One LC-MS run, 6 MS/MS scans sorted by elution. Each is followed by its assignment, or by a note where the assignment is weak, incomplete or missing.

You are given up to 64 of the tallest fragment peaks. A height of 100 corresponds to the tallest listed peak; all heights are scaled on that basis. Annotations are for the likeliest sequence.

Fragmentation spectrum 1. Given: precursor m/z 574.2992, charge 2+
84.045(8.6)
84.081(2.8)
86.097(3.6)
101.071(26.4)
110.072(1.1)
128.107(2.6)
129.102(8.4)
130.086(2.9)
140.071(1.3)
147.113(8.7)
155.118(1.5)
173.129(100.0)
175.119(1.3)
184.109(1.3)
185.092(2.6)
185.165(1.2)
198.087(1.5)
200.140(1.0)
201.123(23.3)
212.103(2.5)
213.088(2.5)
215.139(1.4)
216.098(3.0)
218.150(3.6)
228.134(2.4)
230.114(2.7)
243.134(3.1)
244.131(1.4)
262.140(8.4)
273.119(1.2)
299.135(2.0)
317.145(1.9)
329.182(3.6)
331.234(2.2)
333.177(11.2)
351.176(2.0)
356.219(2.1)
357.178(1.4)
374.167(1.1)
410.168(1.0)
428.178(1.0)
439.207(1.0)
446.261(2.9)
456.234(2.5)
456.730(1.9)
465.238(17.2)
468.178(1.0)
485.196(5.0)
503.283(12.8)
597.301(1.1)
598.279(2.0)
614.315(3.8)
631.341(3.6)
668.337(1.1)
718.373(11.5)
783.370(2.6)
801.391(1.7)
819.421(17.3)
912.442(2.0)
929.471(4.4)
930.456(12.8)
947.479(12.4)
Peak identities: imm Q-NH3 = 84.045, imm K-NH3 = 84.081, imm L/I = 86.097, imm Q = 101.071, y1-H2O = 129.102, y1-NH3 = 130.086, y1 = 147.113, a2 = 173.129, internal-SQ-H2O = 198.087, internal-VQ-CO = 200.140, b2 = 201.123, internal-QT-H2O = 212.103, internal-SQ = 216.098, internal-VQ = 228.134, internal-QT = 230.114, y2-H2O = 244.131, y2 = 262.140, internal-SQG = 273.119, internal-QTS-H2O = 299.135, internal-QTS = 317.145, b3 = 329.182, y3 = 333.177, y7-NH3++ = 351.176, internal-GLAD = 357.178, internal-TSQG = 374.167, y4 = 446.261, y9-H2O++ = 465.238, y5 = 503.283, y6-NH3 = 614.315, y6 = 631.341, y7 = 718.373, y8 = 819.421, y9-H2O = 929.471, y9-NH3 = 930.456, y9 = 947.479
Sequences that fit:
* TVQTSQGLADK - 99%
Theoretical neutral mass: 1146.5881 Da

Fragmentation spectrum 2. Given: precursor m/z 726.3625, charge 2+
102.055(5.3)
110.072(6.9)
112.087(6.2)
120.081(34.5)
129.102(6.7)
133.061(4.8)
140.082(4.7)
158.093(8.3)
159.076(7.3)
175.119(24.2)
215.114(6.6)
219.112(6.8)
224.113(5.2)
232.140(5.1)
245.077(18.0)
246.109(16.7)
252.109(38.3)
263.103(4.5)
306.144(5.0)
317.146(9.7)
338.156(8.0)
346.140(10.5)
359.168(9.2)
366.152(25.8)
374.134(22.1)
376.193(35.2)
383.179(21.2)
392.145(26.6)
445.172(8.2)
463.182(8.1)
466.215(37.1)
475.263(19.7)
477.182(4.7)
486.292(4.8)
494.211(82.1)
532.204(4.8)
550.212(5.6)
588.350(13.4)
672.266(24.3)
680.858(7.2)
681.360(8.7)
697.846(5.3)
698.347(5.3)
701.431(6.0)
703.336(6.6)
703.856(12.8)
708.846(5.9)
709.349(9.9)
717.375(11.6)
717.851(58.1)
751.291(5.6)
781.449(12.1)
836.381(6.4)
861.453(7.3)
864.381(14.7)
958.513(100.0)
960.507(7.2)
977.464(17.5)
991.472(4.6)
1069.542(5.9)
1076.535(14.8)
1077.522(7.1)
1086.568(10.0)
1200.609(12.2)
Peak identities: imm H = 110.072, imm R-NH3 = 112.087, y1-NH3 = 158.093, y1 = 175.119, y2-NH3 = 215.114, a2 = 224.113, y2 = 232.140, b2 = 252.109, a3 = 338.156, y4-NH3 = 359.168, b3 = 366.152, y4 = 376.193, a4 = 466.215, y5 = 475.263, b4-NH3 = 477.182, b4 = 494.211, y6 = 588.350, y7 = 701.431, p-NH3++ = 717.851, b6 = 751.291, a7 = 836.381, y8 = 861.453, b7 = 864.381, y9 = 958.513, b8 = 977.464, y10-NH3 = 1069.542, b9 = 1076.535, y10 = 1086.568, y11 = 1200.609
Sequences that fit:
* (cam)-GHNQPC(cam)LLVGSGR - 50%
* GH(cam)NQPC(cam)LLVGSGR - 20%
Too few site-determining ions to place the modification firmly.

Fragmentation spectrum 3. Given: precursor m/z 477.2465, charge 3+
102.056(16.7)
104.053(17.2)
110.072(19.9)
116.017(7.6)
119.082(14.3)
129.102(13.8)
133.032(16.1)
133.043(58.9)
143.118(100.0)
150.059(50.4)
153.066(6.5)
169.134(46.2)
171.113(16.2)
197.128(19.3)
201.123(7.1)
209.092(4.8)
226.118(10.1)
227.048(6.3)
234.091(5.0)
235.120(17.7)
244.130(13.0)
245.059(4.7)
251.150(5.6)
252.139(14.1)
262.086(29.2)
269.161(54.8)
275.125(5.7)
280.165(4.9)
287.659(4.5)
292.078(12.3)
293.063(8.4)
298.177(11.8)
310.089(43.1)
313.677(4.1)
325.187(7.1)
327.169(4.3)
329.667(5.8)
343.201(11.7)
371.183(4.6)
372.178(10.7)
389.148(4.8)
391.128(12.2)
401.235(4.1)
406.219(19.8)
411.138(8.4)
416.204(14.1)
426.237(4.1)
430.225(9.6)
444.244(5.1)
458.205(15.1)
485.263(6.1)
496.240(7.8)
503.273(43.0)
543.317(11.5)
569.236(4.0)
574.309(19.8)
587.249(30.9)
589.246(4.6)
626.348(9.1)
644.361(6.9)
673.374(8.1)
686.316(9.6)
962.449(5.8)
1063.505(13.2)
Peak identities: imm E = 102.056, imm H = 110.072, imm C(cam) = 133.043, a2 = 143.118, b2 = 171.113, y2-H2O = 251.150, y4++ = 252.139, y2 = 269.161, internal-PVT-H2O = 280.165, y5++ = 287.659, internal-PVT = 298.177, internal-PHH = 372.178, internal-C(cam)EV = 389.148, internal-TC(cam)E = 391.128, y3 = 406.219, internal-PVTC(cam) = 458.205, y4-H2O = 485.263, y4 = 503.273, y5 = 574.309, internal-PVTC(cam)E = 587.249, y6 = 673.374, internal-PVTC(cam)EV = 686.316, y8 = 962.449, y9 = 1063.505
Sequences that fit:
* GLPVTC(cam)EVAPHHL - 99%
Theoretical neutral mass: 1428.7184 Da

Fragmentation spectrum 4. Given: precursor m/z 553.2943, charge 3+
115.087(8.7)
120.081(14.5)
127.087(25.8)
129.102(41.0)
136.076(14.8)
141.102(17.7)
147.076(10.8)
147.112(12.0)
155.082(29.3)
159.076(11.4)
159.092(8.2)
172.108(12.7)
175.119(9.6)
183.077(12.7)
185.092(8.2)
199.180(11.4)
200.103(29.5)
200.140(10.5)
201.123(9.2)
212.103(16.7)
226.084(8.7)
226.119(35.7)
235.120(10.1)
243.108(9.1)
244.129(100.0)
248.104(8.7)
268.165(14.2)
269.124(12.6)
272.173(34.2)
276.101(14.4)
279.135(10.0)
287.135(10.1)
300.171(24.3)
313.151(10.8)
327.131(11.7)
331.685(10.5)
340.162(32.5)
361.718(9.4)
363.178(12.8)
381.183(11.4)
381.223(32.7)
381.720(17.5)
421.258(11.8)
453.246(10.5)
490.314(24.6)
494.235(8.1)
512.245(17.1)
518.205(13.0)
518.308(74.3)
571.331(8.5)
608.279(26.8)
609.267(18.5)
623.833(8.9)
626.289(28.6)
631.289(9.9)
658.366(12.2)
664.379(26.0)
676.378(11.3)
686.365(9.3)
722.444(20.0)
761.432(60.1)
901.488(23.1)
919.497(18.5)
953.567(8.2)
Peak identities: y1 = 147.076, a2 = 172.108, b2-NH3 = 183.077, b2 = 200.103, y2-H2O = 226.119, y2 = 244.129, internal-PGL = 268.165, b3-H2O = 269.124, b3 = 287.135, internal-SPQ = 313.151, internal-PQN = 340.162, y3-H2O = 363.178, y3 = 381.183, y7++ = 381.223, internal-GLLH = 421.258, internal-PQNL = 453.246, b5-H2O = 494.235, b5 = 512.245, internal-PGLLH = 518.308, b6-H2O = 608.279, b6-NH3 = 609.267, b6 = 626.289, y6 = 664.379, y13++ = 686.365, y7 = 761.432, y9-H2O = 901.488, y9 = 919.497
Sequences that fit:
* QASPQNLGTPGLLHPQ - 99%
Theoretical neutral mass: 1656.8584 Da

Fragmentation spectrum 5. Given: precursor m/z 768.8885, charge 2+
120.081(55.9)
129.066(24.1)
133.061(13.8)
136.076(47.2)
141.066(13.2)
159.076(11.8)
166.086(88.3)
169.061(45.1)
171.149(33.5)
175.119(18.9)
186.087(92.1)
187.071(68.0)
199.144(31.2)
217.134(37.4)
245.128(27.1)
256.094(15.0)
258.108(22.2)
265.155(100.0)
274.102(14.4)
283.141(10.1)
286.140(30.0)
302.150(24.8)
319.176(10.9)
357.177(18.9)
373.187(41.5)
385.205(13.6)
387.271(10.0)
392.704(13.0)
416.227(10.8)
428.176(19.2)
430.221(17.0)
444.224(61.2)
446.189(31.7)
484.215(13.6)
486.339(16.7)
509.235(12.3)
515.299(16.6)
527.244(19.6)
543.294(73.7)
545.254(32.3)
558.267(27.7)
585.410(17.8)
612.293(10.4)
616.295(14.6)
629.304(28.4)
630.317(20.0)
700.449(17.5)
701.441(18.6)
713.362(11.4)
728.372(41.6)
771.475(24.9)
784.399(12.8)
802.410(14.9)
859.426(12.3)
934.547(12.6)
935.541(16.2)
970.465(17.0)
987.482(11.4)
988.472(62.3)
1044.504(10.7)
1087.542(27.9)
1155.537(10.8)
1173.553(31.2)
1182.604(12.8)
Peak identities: imm F = 120.081, y1 = 166.086, b2-NH3 = 169.061, b2 = 186.087, internal-AGE = 258.108, y2 = 265.155, b3 = 283.141, internal-GEV = 286.140, internal-PFG = 302.150, internal-AGEV = 357.177, internal-QPF = 373.187, internal-GEVV = 385.205, internal-PFGAA = 444.224, internal-PFGAAV = 543.294, b6 = 558.267, b7 = 629.304, b8 = 728.372, b11-NH3 = 970.465, b11 = 987.482, b12 = 1044.504, b13-H2O = 1155.537, b13 = 1173.553
Sequences that fit:
* GQPFGAAVSTAGEVVF - 99%
Theoretical neutral mass: 1535.7620 Da

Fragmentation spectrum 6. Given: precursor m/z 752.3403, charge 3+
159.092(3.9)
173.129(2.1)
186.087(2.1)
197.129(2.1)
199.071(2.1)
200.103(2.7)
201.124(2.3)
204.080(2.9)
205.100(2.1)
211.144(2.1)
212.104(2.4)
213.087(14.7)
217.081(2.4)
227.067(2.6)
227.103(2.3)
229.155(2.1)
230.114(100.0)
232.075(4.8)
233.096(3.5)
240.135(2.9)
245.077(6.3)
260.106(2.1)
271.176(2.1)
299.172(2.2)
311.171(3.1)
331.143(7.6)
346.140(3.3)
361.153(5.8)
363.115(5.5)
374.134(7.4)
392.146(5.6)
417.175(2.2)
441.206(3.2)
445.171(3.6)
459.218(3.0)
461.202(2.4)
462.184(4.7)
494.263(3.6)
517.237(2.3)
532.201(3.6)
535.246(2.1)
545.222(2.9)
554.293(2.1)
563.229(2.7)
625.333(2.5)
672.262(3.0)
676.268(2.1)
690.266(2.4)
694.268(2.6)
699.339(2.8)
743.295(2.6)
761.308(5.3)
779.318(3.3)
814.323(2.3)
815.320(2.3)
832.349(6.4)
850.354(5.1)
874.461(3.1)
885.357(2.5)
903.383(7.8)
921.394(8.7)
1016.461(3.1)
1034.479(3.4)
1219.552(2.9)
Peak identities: internal-AGG = 186.087, internal-C(cam)A-CO = 204.080, internal-TM-CO = 205.100, y2-H2O = 212.104, y2-NH3 = 213.087, a2 = 217.081, b2-H2O = 227.067, y2 = 230.114, internal-C(cam)A = 232.075, internal-TM = 233.096, b2 = 245.077, internal-VC(cam) = 260.106, internal-LAGG = 299.172, internal-VC(cam)A = 331.143, y3 = 361.153, internal-C(cam)AM = 363.115, b3-H2O = 374.134, b3 = 392.146, b4-H2O = 445.171, internal-MVC(cam)A = 462.184, b5-H2O = 532.201, b7-H2O = 690.266, b8-H2O = 761.308, b8 = 779.318, b9-H2O = 832.349, b9 = 850.354, b10-H2O = 903.383, b10 = 921.394, b11-H2O = 1016.461, b11 = 1034.479, b14 = 1219.552
Sequences that fit:
* EDFASGTAAALAGGITMVC(cam)AMPN - 90%
Theoretical neutral mass: 2254.0068 Da

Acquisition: Sample: Homo sapiens. Protein cleavage by trypsin. Fragmentation: HCD; instrument: Q Exactive.